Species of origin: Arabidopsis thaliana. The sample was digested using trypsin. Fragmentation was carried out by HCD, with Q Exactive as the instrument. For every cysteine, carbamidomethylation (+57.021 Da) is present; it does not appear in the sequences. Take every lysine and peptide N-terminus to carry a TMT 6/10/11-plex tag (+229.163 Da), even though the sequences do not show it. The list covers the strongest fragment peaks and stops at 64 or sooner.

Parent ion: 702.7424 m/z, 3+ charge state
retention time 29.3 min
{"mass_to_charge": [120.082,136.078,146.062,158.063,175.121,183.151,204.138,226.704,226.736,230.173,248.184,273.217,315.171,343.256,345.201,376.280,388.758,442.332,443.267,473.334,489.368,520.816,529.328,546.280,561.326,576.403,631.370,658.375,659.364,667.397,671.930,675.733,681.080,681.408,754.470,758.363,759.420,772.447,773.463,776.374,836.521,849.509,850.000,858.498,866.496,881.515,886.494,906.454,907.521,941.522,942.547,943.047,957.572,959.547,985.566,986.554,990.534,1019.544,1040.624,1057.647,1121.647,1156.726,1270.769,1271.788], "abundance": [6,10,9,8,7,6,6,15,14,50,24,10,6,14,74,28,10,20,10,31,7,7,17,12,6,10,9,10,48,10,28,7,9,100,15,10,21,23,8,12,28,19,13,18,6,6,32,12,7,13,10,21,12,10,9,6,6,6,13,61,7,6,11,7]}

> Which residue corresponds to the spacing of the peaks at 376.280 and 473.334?
Subtraction gives 97.054, which matches the residue mass of proline (P) (97.053).

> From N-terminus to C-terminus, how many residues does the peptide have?
Residues: 15.

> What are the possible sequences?
1. N(+0.98)GSGLINVPM(+15.99)TFRPK - firm, 99%

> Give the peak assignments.
precursor-CH4SO+++ at 681.41 | b1+ at 345.20 | y7-CH4SO+ at 1057.65 | tag ion at 230.17 | b5+ at 659.36 | b7+ at 886.49 | y2+ at 473.33 | y1+ at 376.28 | b6+ at 772.45 | y14-CH4SO++ at 849.51 | a7+ at 858.50 | y7-CH4SO++ at 529.33 | y14-CH4SO++ isotope at 850.00 | b4+ at 546.28 | a8+ at 957.57 | y9-CH4SO+ at 1270.77 | y4++ at 388.76 | b8+ at 985.57 | a5+ at 631.37 | b6+ isotope at 773.46 | y7+ at 1121.65 | y9-CH4SO+ isotope at 1271.79 | imm(F) at 120.08 | int(GSGL) at 315.17 | y8-CH4SO+ at 1156.73 | b8+ isotope at 986.55 | y7++ at 561.33 | y14++ at 881.52